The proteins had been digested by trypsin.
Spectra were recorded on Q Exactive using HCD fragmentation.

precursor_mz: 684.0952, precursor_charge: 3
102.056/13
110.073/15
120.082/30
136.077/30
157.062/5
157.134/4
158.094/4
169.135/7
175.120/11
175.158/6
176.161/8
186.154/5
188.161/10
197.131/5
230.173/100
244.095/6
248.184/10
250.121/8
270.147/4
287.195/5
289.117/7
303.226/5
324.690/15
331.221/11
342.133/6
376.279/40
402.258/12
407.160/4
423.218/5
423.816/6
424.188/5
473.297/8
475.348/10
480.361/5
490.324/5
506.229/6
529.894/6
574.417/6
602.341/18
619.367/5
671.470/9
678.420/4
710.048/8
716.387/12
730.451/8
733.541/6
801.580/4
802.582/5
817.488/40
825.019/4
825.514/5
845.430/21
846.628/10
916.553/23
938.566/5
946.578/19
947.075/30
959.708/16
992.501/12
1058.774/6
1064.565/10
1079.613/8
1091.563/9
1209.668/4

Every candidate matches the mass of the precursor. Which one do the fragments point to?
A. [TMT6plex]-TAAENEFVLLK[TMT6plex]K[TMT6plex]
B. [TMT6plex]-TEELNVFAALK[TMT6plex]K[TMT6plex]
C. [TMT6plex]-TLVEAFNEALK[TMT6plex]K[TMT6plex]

Option A: [TMT6plex]-TAAENEFVLLK[TMT6plex]K[TMT6plex].

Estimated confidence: 0.99
Fragment ions:
- 376.28: y1
- 733.54: y2
- 846.63: y3
- 423.82: y3++
- 959.71: y4
- 480.36: y4++
- 1058.77: y5
- 529.89: y5++
- 825.02: y10++
- 331.22: b1
- 402.26: b2
- 473.30: b3
- 602.34: b4
- 716.39: b5
- 845.43: b6
- 992.50: b7
- 1091.56: b8
- 303.23: a1
- 678.42: parent-NH3+++
- 102.06: Imm-E
- 120.08: Imm-F
- 230.17: whole tag
- 825.51: y10++ isotope